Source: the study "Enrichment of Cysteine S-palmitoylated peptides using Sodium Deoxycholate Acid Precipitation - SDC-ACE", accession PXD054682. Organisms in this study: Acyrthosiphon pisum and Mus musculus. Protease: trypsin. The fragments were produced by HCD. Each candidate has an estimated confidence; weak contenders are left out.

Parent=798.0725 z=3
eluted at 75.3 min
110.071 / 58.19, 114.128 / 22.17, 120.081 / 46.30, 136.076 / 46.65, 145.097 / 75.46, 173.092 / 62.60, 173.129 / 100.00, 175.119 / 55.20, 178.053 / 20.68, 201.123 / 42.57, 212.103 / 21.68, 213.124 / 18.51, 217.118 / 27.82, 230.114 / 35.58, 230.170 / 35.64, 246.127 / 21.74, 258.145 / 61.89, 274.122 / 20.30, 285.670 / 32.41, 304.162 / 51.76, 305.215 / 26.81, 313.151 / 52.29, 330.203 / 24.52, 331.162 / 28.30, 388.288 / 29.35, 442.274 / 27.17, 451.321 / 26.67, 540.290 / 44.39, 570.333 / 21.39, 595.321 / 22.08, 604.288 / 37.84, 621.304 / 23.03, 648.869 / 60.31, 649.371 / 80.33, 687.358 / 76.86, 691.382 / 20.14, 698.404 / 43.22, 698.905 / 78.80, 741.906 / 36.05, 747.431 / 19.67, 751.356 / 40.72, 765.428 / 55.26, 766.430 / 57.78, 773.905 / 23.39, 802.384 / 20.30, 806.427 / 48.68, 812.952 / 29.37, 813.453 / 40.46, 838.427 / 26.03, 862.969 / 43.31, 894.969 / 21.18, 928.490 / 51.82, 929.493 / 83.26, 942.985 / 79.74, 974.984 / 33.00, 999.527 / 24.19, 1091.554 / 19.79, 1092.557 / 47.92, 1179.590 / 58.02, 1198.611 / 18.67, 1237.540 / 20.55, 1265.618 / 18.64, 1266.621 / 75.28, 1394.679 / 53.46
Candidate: TAGTIC(cam)LETFK(tmtpro)DFPQM(ox)GR (0.90) or TAGTIC(cam)LETFK(tmtpro)DFP(ox)QMGR (0.05)
Mods: carbamidomethylation on C6, a TMTpro tag on K11 and oxidation on M16; Calculated mass: 2391.1887 Da; Error: +2.9 ppm; Share of listed intensity explained: 33%; Backbone bonds with an ion: 9 of 17; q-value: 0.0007; Observed mass: 2391.196 Da; Order not shown by the fragments: T1-A2, C6-L7, T9-D12, P14-G17
Peak annotations (first sequence):
175.119,y1
751.356,y6
773.905,y10(2+)
838.427,y11(2+)
974.984,y13(2+)
173.092,b2
230.114,b3
331.162,b4
894.969,b13(2+)
540.290,y5-64
687.358,y6-64
802.384,y7-64
741.906,y10-64(2+)
806.427,y11-64(2+)
942.985,y13-64(2+)
212.103,b3-18
313.151,b4-18
145.097,a2
120.081,immonium F
305.215,intact tag